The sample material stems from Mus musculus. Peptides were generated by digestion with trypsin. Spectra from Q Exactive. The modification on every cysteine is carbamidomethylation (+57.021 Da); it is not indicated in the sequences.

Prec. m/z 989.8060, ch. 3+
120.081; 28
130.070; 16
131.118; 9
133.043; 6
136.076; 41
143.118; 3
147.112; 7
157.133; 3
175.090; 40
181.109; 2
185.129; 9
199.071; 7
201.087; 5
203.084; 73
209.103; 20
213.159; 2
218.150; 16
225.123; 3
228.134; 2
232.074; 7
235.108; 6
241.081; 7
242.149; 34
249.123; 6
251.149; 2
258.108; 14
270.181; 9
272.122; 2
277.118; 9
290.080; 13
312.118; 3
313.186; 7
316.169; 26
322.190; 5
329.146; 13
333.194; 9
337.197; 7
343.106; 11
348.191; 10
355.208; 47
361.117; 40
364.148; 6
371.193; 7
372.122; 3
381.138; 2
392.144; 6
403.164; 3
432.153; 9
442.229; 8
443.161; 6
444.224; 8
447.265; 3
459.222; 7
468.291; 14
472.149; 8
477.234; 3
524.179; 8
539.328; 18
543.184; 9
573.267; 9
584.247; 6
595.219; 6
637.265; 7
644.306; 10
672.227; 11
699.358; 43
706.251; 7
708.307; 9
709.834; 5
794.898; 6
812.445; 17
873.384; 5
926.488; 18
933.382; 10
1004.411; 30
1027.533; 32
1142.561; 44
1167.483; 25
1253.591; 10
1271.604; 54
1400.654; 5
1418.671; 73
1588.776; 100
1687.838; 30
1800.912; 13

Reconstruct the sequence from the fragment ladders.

For precursor m/z 989.8060 and charge 3+: neutral mass 2966.396 Da.

y series (read from the C-terminus; start 19.018, water plus a proton):
y1 147.112: +128.094 = K
y2 218.150: +71.038 = A
y3 355.208: +137.058 = H
y4 468.291: +113.083 = L/I
y5 539.328: +71.037 = A
y6 699.358: +160.030 = C(+57.02)
y7 812.445: +113.087 = L/I
y8 926.488: +114.043 = N
y9 1027.533: +101.045 = T
y10 1142.561: +115.028 = D
y11 1271.604: +129.043 = E
y12 1418.671: +147.067 = F
y14 1588.776: +170.105 = a gap that fits A + V, or G + L/I (order open)
y15 1687.838: +99.062 = V
y16 1800.912: +113.074 = L/I
Delta (MH+ - last y): 1166.49 = an open gap

b ions, from the N-terminus, starting at a proton (1.007):
b2 203.084: +202.077 = a gap that fits A + M, or D + S, or T + T (order open)
b3 316.169: +113.085 = L/I
b4 444.224: +128.055 = Q
b5 573.267: +129.043 = E
b6 644.306: +71.039 = A
b8 933.382: +289.076 = a gap that fits C(+57.02) + E (order open)
b9 1004.411: +71.029 = A
b10 1167.483: +163.072 = Y

What the steps support is (202.077 Da)LQEA(289.076 Da)AYLV(170.105 Da)FEDTNLCALHAK; they leave the rest open. Any L could be I.

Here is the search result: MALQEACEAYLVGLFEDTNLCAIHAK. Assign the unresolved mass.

Gap 202.077 -> MA (202.078)
Gap 289.076 -> C(cam)E (289.073)
Gap 170.105 -> GL (170.106)
Peptide mass: 2966.398 Da (calculated).

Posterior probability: 99%
Annotated peaks: 147.112 [y1 +K] | 218.150 [y2 +A] | 355.208 [y3 +H] | 468.291 [y4 +I] | 539.328 [y5 +A] | 699.358 [y6 +C] | 812.445 [y7 +L] | 926.488 [y8 +N] | 1027.533 [y9 +T] | 1142.561 [y10 +D] | 1271.604 [y11 +E] | 1418.671 [y12 +F] | 709.834 [y12++] | 1588.776 [y14 +GL] | 794.898 [y14++] | 1687.838 [y15 +V] | 1800.912 [y16 +L] | 203.084 [b2 +MA] | 316.169 [b3 +L] | 444.224 [b4 +Q] | 573.267 [b5 +E] | 644.306 [b6 +A] | 933.382 [b8 +CE] | 1004.411 [b9 +A] | 1167.483 [b10 +Y] | 337.197 [y3-H2O] | 1253.591 [y11-H2O] | 1400.654 [y12-H2O] | 175.090 [a2] | 157.133 [int AL-CO] | 181.109 [int HA-CO] | 185.129 [int AL] | 201.087 [int EA] | 209.103 [int HA] | 213.159 [int LV] | 228.134 [int NL] | 232.074 [int AC] | 235.108 [int AY] | 242.149 [int LQ] | 249.123 [int FE-CO] | 251.149 [int IH] | 258.108 [int QE] | 270.181 [int LVG] | 277.118 [int FE] | 290.080 [int CE] | 313.186 [int ALQ] | 329.146 [int QEA] | 343.106 [int EAC-H2O] | 348.191 [int AYL] | 361.117 [int EAC] | 364.148 [int EAY] | 371.193 [int LQE] | 392.144 [int FED] | 432.153 [int ACEA] | 442.229 [int ALQE] | 477.234 [int EAYL] | 524.179 [int CEAY] | 120.081 [imm. F] | 133.043 [imm. C(cam)] | 136.076 [imm. Y]